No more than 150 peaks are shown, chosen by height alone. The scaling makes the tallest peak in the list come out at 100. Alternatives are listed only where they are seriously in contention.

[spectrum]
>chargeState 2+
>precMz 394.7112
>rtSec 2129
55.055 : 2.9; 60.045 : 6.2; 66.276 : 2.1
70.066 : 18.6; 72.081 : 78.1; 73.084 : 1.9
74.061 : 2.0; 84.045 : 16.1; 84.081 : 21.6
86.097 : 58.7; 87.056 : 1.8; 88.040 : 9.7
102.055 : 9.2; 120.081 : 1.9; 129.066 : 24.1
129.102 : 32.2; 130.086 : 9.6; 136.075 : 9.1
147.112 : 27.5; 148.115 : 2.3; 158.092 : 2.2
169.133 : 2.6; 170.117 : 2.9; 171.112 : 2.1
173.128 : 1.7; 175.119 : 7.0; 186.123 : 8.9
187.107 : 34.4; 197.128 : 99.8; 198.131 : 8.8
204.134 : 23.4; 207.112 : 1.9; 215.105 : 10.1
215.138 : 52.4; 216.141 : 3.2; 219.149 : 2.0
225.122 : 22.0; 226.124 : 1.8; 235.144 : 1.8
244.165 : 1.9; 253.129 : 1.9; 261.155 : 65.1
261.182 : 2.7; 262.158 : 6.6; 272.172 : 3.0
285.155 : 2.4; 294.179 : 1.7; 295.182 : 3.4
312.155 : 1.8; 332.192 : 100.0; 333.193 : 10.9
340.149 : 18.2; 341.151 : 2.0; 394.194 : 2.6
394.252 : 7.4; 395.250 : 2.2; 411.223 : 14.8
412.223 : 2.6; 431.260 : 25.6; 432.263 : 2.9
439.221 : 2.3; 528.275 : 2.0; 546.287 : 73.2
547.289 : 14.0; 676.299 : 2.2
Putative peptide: EIDVAGGK (99%)
Mods: none
Chemical formula: C33H57N9O13
Explained intensity: 76%
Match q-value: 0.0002
Protein match: Small ribosomal subunit protein eS7A (RPS7A, P26786)
Location: 48-55
Taxon: Saccharomyces cerevisiae
Order not shown by the fragments: E1-I2
Peak annotations:
332.192 → y4
72.081 → imm(V)
546.287 → y6
261.155 → y3
86.097 → imm(L/I)
215.138 → a2
187.107 → y2-NH3
129.102 → y1-H2O
147.112 → y1
431.260 → y5
129.066 → internal-AG
204.134 → y2
225.122 → b2-H2O
84.081 → imm(K-NH3)
340.149 → b3-H2O
84.045 → imm(E-H2O)
547.289 → y6 iso1
333.193 → y4 iso1
88.040 → imm(D)
130.086 → y1-NH3
102.055 → a1
186.123 → y2-H2O
262.158 → y3 iso1
216.141 → a2 iso1
432.263 → y5 iso1
285.155 → internal-VAGG
148.115 → y1 iso1
439.221 → b4-H2O
171.112 → internal-VA
341.151 → b3-H2O iso1
73.084 → imm(V) iso1
226.124 → b2-H2O iso1

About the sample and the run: The sample was obtained from Saccharomyces cerevisiae. Sample conditions: material: whole cell lysate, affinity pulldown eluate; medium: YPD; time: mid-exponential phase. The digestion used trypsin. Data acquired on Q Exactive.